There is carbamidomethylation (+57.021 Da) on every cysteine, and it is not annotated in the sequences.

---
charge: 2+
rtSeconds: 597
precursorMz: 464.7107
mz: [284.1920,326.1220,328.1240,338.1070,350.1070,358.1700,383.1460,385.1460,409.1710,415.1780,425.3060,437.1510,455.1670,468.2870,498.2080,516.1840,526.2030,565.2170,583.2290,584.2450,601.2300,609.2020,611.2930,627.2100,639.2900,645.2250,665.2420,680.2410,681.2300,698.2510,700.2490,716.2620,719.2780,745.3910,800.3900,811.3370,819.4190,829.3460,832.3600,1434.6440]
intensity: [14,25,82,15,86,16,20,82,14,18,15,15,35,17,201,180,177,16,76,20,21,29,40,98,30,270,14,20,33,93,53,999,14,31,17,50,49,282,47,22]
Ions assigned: 284.1920 b3; 328.1240 y3; 383.1460 int(MGHG); 385.1460 y4; 415.1780 y8^2; 455.1670 int(EMGH); 516.1840 y5; 627.2100 y6-18; 645.2250 y6; 698.2510 y7-18; 716.2620 y7; 811.3370 y8-18; 829.3460 y8
Peptide: VLAEMGHGD
Estimated confidence: confident
PTMs: none | Molecular formula: C38H61N11O14S | Calculated mass: 927.4120 Da | Intensity explained: 67% | Backbone bonds with an ion: 6 of 8 | Neutral mass: 927.407 Da

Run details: The protease here was trypsin. The mass spectrometer used for acquisition was timsTOF Pro.